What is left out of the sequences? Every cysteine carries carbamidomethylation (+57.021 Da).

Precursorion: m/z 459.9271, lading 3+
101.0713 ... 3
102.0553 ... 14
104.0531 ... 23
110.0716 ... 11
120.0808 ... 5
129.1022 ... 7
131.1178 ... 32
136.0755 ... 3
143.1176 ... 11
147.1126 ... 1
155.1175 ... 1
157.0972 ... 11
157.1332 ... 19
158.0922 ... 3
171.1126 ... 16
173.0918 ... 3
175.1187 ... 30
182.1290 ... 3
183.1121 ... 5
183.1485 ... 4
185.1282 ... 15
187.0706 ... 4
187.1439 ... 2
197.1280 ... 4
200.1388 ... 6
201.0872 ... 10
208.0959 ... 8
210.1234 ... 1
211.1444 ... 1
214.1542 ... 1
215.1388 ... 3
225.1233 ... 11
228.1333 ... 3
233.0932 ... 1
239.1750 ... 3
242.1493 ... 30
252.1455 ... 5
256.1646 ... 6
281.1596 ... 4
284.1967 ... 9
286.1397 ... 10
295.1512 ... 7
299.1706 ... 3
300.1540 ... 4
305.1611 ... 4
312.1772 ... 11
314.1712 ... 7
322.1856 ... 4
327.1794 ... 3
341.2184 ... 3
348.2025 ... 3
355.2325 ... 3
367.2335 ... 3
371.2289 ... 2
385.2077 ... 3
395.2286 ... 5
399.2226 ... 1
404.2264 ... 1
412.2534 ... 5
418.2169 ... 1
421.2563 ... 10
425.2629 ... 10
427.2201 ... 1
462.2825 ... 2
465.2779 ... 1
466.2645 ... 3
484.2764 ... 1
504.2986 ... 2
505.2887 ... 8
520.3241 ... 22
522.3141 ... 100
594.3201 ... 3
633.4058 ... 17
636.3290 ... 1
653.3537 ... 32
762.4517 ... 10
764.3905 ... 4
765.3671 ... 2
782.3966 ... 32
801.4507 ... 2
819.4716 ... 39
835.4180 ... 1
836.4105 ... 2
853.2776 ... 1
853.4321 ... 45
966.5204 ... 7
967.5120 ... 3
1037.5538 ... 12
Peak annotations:
m/z 522.3141: y4
m/z 853.4321: y7
m/z 653.3537: y5
m/z 782.3966: y6
m/z 175.1187: y1
m/z 242.1493: b2
m/z 104.0531: imm M
m/z 157.1332: internal AL-28
m/z 171.1126: internal VA
m/z 185.1282: internal AL
m/z 102.0553: imm E
m/z 1037.5538: y9
m/z 312.1772: y2
m/z 225.1233: b2-17
m/z 110.0716: imm H
m/z 143.1176: internal VA-28
m/z 425.2629: y3
m/z 201.0872: internal AE
m/z 284.1967: internal VAL
m/z 505.2887: y4-17
m/z 314.1712: internal LAE
m/z 966.5204: y8
m/z 295.1512: y2-17
m/z 256.1646: internal ALA
m/z 200.1388: internal QV-28
m/z 395.2286: b4-17
m/z 412.2534: b4
m/z 183.1485: internal PL-28
m/z 764.3905: y6-18
m/z 299.1706: internal QVA
m/z 341.2184: b3
m/z 327.1794: y5^2+
m/z 348.2025: internal PLH
m/z 173.0918: internal AE-28
m/z 228.1333: internal QV
m/z 385.2077: internal ALAE
m/z 355.2325: internal VALA
m/z 101.0713: imm Q
m/z 158.0922: y1-17
m/z 836.4105: y7-17
m/z 765.3671: y6-17
m/z 835.4180: y7-18
m/z 211.1444: internal PL
m/z 418.2169: y7-18^2+
m/z 427.2201: y7^2+
m/z 636.3290: y5-17
m/z 214.1542: a2
Assignment: LQVALAEMPLHR, 99%
Modifications: none
Formula: C61H104N18O16S
Precursor error: -0.3 ppm
Intensity explained: 68%
Backbone bonds with an ion: 10 of 11
Source protein: Putative GTP-binding protein 6 (GTPBP6, O43824)
Precursor neutral mass: 1376.759 Da

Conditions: This one is from Homo sapiens. Conditions of this sample: strain: MCF7; material: whole cell lysate; extract: affinity pull-down on immobilised UNC0965 (biotinylated UNC0638). The protein sample was treated with trypsin for digestion. Instrument | Q Exactive. Multiply charged fragments may be listed at their singly charged m/z, since the data were charge-deconvoluted.